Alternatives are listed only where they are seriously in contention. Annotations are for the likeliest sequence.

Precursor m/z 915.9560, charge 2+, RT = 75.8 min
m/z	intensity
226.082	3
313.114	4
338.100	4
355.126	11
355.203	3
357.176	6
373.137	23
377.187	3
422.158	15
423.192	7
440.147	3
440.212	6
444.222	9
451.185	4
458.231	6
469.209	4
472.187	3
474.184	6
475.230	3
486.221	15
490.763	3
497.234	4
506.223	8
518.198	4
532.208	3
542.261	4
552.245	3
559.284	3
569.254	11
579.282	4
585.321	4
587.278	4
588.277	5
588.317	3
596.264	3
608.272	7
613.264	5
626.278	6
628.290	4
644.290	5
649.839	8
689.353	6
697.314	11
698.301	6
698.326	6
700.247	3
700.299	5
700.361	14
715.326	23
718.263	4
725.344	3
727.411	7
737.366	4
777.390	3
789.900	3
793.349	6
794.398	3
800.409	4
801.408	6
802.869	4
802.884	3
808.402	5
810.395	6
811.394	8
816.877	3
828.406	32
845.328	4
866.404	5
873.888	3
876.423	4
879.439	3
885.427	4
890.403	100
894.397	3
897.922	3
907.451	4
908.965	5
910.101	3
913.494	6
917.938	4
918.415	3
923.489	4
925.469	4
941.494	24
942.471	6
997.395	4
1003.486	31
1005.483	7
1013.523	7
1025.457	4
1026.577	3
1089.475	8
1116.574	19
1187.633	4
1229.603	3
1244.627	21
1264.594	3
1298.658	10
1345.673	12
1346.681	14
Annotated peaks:
506.223,y4+
793.349,y6+ +C[Propionamide]L
890.403,y7+ +P
1003.486,y8+ +L
1116.574,y9+ +L
1244.627,y11+ +GA
1345.673,y12+ +T
794.398,y14++ +EI
373.137,b3+ +ENE
486.221,b4+ +I
587.278,b5+ +T
644.290,b6+ +G
715.326,b7+ +A
828.406,b8+ +L
941.494,b9+ +L
226.082,b2-H2O+
355.126,b3-H2O+
569.254,b5-H2O+
626.278,b6-H2O+
697.314,b7-H2O+
698.301,b7-NH3+
810.395,b8-H2O+
811.394,b8-NH3+
923.489,b9-H2O+
800.409,a8+
913.494,a9+
907.451,precursor-NH3++
357.176,NEI internal
532.208,C[Propionamide]LDE internal
1346.681,y12+ isotope
What it could be:
  ENEITGALLPC[Propionamide]LDESR - firm
PTMs: propionamide on C11
Molecular formula: C76H127N21O29S
Theoretical neutral mass: 1829.8829 Da
Error: +7.9 ppm
Share of listed intensity explained: 56%
Cleavages seen: 10 of 15
Residues the ladder does not order: E1-N2, C11-L12, D13-R16

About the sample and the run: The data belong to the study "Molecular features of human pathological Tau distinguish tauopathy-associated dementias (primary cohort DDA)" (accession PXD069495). The sample material stems from Homo sapiens. Sample details: material: cerebral cortex; clinical group: chronic traumatic encephalopathy; extract: sarkosyl-insoluble fraction. The digesting enzyme was trypsin. What were the spectra measured on? timsTOF Pro.